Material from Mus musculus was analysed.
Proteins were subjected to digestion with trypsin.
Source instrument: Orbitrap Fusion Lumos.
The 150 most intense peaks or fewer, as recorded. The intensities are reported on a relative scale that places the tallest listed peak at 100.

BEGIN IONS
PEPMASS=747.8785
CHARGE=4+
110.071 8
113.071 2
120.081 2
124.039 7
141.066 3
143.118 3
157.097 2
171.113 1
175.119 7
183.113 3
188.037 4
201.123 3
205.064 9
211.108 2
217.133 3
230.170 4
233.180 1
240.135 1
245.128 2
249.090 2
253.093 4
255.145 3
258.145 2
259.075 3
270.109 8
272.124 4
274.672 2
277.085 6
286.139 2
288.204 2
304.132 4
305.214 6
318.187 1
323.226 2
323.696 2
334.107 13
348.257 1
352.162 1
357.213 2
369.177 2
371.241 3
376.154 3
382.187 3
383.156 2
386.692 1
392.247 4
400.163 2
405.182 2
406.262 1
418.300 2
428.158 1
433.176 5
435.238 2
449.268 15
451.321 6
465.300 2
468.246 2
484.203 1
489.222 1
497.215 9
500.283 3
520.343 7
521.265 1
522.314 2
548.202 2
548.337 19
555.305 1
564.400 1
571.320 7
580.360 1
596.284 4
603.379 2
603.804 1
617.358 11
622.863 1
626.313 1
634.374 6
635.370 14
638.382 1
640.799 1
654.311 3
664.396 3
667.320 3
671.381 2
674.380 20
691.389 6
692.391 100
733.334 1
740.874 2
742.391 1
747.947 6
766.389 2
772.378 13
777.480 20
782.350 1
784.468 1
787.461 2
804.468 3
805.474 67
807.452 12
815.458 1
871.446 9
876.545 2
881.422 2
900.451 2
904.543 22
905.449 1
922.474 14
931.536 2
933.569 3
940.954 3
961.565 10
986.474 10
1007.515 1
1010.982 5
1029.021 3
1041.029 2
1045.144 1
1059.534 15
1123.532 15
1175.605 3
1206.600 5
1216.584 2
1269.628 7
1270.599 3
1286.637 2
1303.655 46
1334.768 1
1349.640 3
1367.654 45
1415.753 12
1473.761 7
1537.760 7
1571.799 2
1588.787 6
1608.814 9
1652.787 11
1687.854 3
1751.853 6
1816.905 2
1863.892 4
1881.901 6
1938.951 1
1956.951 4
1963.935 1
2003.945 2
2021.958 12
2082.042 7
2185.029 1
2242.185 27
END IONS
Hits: {"(tmtpro)-SGVSGIVGM(ox)EVDGLPFHDVHAEM(ox)IR": "99%"}
Formula: C123[13C]7H207N33[15N]2O41S2
Precursor error: +1.4 ppm
Backbone bonds with an ion: 22 of 24
Protein: D-glutamate cyclase, mitochondrial (Dglucy, Q8BH86)
Protein positions: 583-607
Protein's organism: Mus musculus
Neutral mass: 2987.485 Da
Fragment assignments:
ion	m/z
b5	692.391
b6	805.474
y11-CH4SO	1303.655
y11	1367.654
b7	904.543
a6	777.480
b5-H2O	674.380
b3	548.337
y9	1123.532
b18(2+)	1059.534
b2	449.268
y8-CH4SO	922.474
b4	635.370
y6	772.378
GM(ox)E internal	334.107
y7-CH4SO	807.452
b4-H2O	617.358
y14	1652.787
b8	961.565
y8	986.474
GM(ox) internal	205.064
y7	871.446
PFHD internal	497.215
imm H	110.071
y1	175.119
a3	520.343
y5-CH4SO	571.320
y13	1537.760
y13-CH4SO	1473.761
M(ox)E internal	277.085
y14-CH4SO	1588.787
y15	1751.853
whole tag	305.214
VGM(ox)E internal	433.176
y10-CH4SO	1206.600
b1	392.247
HD internal	253.093
PFHDV internal	596.284
VGM(ox) internal	304.132
VDG internal	272.124
PFH internal	382.187
PF-CO internal	217.133
y3-CH4SO	371.241
GI-CO internal	143.118
y11-H2O	1349.640
y15-CH4SO	1687.854
y16(2+)	940.954
a5	664.396
M(ox)E-H2O internal	259.075
y4-CH4SO	500.283
y10	1270.599
M(ox)EV internal	376.154
a8	933.569
y16-CH4SO	1816.905
SGI internal	258.145
b6-H2O	787.461
y12(2+)	740.874
y3	435.238
GV internal	157.097
VSGI internal	357.213
DGL internal	286.139
M(ox)E-CO internal	249.090
y2	288.204
a7	876.545
PF internal	245.128
imm F	120.081
FHD internal	400.163
HDV internal	352.162
y6(2+)	386.692
y17-CH4SO	1963.935
SGI-H2O internal	240.135
GI internal	171.113
HDVH internal	489.222